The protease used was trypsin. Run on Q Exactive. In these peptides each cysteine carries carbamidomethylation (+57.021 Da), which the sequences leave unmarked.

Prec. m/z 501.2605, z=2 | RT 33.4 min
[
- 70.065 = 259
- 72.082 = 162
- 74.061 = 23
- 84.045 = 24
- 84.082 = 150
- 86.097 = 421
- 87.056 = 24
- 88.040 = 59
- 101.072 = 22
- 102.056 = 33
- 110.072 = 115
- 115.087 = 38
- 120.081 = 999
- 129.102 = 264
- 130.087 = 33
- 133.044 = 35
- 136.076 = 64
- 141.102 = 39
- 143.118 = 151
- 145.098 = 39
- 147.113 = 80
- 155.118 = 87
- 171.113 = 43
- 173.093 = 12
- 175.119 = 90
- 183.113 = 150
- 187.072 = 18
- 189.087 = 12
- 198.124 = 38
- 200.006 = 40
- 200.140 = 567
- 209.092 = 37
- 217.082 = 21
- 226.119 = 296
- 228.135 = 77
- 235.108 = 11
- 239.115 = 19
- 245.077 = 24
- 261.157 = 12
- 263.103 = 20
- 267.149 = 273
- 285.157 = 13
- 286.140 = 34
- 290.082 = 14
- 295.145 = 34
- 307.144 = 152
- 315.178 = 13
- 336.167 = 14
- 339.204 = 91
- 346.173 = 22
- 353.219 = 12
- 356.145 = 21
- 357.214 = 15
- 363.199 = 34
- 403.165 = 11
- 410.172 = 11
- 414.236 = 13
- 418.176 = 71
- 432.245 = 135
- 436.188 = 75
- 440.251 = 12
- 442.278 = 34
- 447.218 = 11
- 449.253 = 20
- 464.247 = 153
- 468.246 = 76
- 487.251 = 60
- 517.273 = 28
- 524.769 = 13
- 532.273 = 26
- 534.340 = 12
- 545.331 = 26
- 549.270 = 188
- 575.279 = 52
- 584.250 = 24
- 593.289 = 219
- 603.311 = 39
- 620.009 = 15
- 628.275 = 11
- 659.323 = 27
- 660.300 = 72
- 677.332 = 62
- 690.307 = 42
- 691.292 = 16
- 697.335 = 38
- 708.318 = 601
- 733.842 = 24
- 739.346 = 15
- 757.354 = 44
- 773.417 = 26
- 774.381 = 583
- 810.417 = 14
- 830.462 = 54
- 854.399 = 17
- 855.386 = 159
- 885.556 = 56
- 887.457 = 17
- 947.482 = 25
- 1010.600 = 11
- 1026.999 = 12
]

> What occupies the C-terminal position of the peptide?
The residue is lysine (K).

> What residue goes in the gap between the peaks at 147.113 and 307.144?
The residue mass of cysteine (C) with carbamidomethylation is 160.031, which matches the gap of 160.031.

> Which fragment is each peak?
{"y(1) +K": 147.11, "y(2) +C": 307.14, "y(3) +E": 436.19, "y(4) +I": 549.27, "y(5) +Q": 677.33, "y(6) +P": 774.38, "b(2) +NL": 228.14, "y(1)-H2O": 129.10, "y(1)-NH3": 130.09, "y(3)-H2O": 418.18, "y(5)-H2O": 659.32, "y(5)-NH3": 660.30, "y(6)-NH3": 757.35, "a(1)": 87.06, "a(2)": 200.14, "internal LPQ": 339.20, "internal IEC": 403.17, "internal PQIE": 468.25, "internal PQIEC": 628.28, "P immonium": 70.07, "E-H2O immonium": 84.05, "K-NH3 immonium": 84.08, "L/I immonium": 86.10, "Q immonium": 101.07, "E immonium": 102.06, "C(cam) immonium": 133.04}

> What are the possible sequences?
NLPQIECK (confidence 99%)
Further peaks fit a co-eluting peptide: FFDETSTR (2+), giving y(1) 175.12, b(2) 295.15, y(3) 363.20, b(3) 410.17, y(4) 464.25, y(5) 593.29, y(6) 708.32, y(7) 855.39